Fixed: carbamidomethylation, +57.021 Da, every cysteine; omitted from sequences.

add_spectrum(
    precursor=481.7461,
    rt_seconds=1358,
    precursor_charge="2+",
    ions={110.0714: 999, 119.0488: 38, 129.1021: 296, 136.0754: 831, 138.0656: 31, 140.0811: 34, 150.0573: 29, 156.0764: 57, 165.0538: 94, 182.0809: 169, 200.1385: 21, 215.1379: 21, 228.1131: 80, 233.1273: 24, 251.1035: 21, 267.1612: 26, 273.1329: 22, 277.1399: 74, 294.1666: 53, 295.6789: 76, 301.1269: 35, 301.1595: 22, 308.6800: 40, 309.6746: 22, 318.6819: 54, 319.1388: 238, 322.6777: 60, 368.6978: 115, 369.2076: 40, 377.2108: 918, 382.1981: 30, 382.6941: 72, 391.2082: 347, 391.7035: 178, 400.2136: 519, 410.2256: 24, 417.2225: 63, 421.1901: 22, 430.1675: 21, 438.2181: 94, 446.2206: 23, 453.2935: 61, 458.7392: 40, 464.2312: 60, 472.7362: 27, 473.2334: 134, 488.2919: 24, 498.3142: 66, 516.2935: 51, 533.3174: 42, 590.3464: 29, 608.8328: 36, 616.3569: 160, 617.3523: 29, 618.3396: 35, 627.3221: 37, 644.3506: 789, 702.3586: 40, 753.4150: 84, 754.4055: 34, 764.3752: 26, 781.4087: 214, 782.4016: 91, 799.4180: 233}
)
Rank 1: YPRVQHY - 99%
Mods: none | Chemical formula: C45H63N13O11 | Monoisotopic mass: 961.4770 Da | Precursor mass error: +0.7 ppm | Observed mass: 961.478 Da
Peaks accounted for: 182.0809: y1; 319.1388: y2; 702.3586: y5; 799.4180: y6; 400.2136: y6++; 417.2225: b3; 516.2935: b4; 644.3506: b5; 322.6777: b5++; 781.4087: b6; 391.2082: b6++; 301.1269: y2-H2O; 430.1675: y3-NH3; 391.7035: y6-NH3++; 627.3221: b5-NH3; 764.3752: b6-NH3; 382.1981: b6-H2O++; 382.6941: b6-NH3++; 233.1273: a2; 616.3569: a5; 753.4150: a6; 472.7362: precursor-H2O++; 473.2334: precursor-NH3++; 110.0714: imm. H; 136.0754: imm. Y

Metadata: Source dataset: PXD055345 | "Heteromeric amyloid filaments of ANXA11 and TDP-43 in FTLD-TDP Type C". This sample is of Homo sapiens origin. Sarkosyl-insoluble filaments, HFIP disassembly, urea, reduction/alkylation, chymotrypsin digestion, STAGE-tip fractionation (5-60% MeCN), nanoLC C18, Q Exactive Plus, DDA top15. Recorded for this sample: material: prefrontal cortex, sarkosyl-insoluble filament extract; clinical group: FTLD-TDP type C; extract: sarkosyl-insoluble, chymotrypsin digest; fraction: 3. The protein sample was treated with chymotrypsin for digestion. Instrument: Q Exactive Plus (fragmentation by HCD).